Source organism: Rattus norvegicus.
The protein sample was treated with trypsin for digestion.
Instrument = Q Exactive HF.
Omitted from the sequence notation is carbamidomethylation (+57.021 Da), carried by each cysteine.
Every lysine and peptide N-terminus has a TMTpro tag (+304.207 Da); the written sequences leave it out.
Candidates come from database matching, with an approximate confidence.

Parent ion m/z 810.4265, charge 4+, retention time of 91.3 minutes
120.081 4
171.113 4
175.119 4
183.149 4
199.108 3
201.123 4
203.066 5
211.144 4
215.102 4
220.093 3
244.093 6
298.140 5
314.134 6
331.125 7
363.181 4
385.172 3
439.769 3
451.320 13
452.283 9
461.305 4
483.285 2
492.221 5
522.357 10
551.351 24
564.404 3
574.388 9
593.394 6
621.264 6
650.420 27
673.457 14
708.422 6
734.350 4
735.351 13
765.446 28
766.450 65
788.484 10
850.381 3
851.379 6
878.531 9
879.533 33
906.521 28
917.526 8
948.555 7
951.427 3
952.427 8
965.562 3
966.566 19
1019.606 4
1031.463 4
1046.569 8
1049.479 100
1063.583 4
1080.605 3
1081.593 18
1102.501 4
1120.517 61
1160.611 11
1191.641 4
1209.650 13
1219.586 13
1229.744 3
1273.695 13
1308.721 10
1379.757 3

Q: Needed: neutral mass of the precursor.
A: 3237.677 Da, which is the difference m/z − 1.00728 multiplied by 4.

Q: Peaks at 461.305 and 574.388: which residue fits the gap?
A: The gap equals 113.083 and corresponds to leucine or isoleucine (L/I), which has a residue mass of 113.084.

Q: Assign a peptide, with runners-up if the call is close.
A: GVLVDEENICESCLSPILPTDAAK 0.99

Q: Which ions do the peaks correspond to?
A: internal-PTD (314.134); internal-PTDA (385.172); y(1) (451.320); b(2) (461.305); y(2) (522.357); b(3) (574.388); y(3) (593.394); b(4) (673.457); y(4) (708.422); b(5) (788.484); y(6) (906.521); b(6) (917.526); y(7) (1019.606); b(7) (1046.569); b(8) (1160.611); y(9) (1229.744); b(9) (1273.695)

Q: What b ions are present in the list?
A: b2, b3, b4, b5, b6, b7, b8 and b9.

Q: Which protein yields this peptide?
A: Vacuolar protein sorting-associated protein 41 homolog (Vps41, A0A8I5ZWM9), residues 798 to 821.